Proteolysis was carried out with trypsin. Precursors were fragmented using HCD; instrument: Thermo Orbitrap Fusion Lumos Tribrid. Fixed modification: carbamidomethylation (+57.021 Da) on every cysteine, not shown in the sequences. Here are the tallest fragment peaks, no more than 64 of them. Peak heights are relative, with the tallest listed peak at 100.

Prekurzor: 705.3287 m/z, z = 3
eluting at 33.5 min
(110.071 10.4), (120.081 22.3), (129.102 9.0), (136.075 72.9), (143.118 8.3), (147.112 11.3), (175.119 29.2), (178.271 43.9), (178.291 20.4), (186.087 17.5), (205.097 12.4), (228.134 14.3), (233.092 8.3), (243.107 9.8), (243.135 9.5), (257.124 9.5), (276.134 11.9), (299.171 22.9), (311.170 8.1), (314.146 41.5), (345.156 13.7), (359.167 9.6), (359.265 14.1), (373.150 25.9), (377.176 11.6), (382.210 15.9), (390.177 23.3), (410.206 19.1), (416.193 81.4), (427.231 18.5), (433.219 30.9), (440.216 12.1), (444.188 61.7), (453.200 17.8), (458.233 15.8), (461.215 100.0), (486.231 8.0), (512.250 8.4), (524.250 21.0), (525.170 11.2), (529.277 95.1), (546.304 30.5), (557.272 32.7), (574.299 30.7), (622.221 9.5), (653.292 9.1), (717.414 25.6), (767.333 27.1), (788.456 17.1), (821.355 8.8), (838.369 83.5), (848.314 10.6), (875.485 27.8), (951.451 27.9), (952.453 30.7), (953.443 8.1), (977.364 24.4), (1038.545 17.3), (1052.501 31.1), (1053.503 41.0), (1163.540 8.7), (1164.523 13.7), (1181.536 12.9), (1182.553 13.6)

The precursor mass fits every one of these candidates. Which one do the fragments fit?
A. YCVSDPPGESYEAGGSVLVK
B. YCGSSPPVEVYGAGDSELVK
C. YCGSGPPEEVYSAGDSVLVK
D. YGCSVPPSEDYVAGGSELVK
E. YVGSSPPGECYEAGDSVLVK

YCGSGPPEEVYSAGDSVLVK, listed as C. Matching b and y ions: 2 for A, 2 for B, 10 for C, 2 for D and 4 for E.

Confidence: firm, 99%
Identified fragments:
| m/z | ion |
|---|---|
| 129.102 | y1-H2O |
| 136.075 | imm. Y |
| 147.112 | y1 |
| 359.265 | y3 |
| 525.170 | b5 |
| 622.221 | b6 |
| 717.414 | y7 |
| 788.456 | y8 |
| 848.314 | b8 |
| 875.485 | y9 |
| 977.364 | b9 |
| 1038.545 | y10 |